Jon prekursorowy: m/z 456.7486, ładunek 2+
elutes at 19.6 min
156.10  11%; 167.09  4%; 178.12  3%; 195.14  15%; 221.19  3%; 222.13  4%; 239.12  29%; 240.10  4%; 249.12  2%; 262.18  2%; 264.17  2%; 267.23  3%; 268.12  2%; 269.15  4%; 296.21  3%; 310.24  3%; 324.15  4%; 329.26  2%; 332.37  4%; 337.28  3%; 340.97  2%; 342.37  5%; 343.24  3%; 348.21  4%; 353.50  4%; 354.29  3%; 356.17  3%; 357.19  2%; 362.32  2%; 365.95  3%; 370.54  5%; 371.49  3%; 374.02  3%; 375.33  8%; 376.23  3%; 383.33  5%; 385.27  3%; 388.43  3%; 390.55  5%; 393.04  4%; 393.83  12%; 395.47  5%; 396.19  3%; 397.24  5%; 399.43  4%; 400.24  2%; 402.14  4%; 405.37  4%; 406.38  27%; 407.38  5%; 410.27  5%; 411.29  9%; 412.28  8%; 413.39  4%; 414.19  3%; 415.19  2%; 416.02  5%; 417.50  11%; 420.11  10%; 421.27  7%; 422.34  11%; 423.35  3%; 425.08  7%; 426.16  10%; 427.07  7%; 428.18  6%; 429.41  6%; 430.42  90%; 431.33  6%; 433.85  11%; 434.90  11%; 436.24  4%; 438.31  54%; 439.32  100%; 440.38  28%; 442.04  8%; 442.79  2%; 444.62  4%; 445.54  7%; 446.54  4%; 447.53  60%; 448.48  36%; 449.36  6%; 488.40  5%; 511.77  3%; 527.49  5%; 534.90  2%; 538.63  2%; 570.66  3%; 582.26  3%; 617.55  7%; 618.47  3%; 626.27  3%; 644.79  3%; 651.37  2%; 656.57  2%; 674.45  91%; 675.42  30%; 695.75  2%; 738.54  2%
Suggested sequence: THGEILSR
Match confidence: near certain
Alternatives: nothing close
Modifications: none | Precursor error: +0.2 ppm | Intensity explained: 27% | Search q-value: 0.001
Peaks accounted for: y2 at 262.18, y3 at 375.33, y4 at 488.40, y6 at 674.45, y7 2+ at 406.38, b2 at 239.12, b3 at 296.21, b6 at 651.37, b7 at 738.54, b2-H2O at 221.19, precursor-H2O 2+ at 447.53, y6 isotope at 675.42

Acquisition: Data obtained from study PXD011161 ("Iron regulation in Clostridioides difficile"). Sample from Clostridioides difficile 050-P50-2011. The sample: material: cells (cytoplasmic proteome); genotype: wild type; treatment: low iron; dose: 0.2 µM iron; time: exponential growth phase; medium: Clostridium difficile minimal medium (CDMM). The digestion used trypsin. Run on LTQ Orbitrap Elite, fragmented with CID. The fragment scans are low resolution (about ±0.5 m/z).